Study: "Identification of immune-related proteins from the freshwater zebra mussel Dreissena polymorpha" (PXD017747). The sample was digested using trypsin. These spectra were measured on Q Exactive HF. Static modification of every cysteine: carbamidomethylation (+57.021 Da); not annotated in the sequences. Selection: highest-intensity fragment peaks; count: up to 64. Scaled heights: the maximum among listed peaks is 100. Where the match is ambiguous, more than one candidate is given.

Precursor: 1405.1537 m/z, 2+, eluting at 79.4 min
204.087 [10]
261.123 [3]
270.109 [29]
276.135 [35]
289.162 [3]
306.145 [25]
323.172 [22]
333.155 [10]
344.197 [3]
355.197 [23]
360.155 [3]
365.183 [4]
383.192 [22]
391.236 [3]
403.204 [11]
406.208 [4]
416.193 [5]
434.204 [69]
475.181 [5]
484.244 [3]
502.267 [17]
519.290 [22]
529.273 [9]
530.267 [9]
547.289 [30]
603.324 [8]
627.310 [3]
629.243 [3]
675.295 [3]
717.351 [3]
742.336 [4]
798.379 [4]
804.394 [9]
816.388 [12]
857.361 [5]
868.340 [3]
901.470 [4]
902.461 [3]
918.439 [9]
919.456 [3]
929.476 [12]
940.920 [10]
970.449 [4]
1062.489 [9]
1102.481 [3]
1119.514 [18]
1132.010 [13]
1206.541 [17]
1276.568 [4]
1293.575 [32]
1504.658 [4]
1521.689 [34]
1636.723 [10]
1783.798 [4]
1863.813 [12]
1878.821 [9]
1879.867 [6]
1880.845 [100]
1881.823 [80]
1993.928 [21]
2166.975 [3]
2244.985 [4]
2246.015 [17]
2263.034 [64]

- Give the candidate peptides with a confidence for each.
  - TGFQIPGDIPFDDLSSGGSNSNSLNNR, probability 0.99

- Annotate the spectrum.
  270.109 -> internal PGD, 276.135 -> internal FQ, 289.162 -> y2, 306.145 -> b3, 333.155 -> internal GFQ, 360.155 -> internal PFD, 383.192 -> internal IPGD, 403.204 -> y3, 406.208 -> a4, 416.193 -> b4-H2O, 434.204 -> b4, 475.181 -> internal PFDD, 519.290 -> a5, 529.273 -> b5-H2O, 530.267 -> b5-NH3, 547.289 -> b5, 603.324 -> y5, 627.310 -> b6-NH3, 675.295 -> internal PFDDLS, 717.351 -> y6, 798.379 -> b8-H2O, 804.394 -> y7, 816.388 -> b8, 918.439 -> y8, 929.476 -> b9, 940.920 -> y18++, 1062.489 -> y10, 1102.481 -> y11-NH3, 1119.514 -> y11, 1132.010 -> y22++, 1206.541 -> y12, 1276.568 -> y13-NH3, 1293.575 -> y13, 1504.658 -> y15-NH3, 1521.689 -> y15, 1636.723 -> y16, 1783.798 -> y17, 1863.813 -> y18-NH3, 1880.845 -> y18, 1993.928 -> y19, 2244.985 -> y22-H2O, 2246.015 -> y22-NH3, 2263.034 -> y22

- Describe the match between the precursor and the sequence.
  The m/z calculates to 1405.1548, so the error is -0.8 ppm.

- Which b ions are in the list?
  b3, b4, b5, b8 and b9.

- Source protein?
  Formin-binding protein 1-like (DPMN_154553, A0A9D4FR11), residues 272 to 298.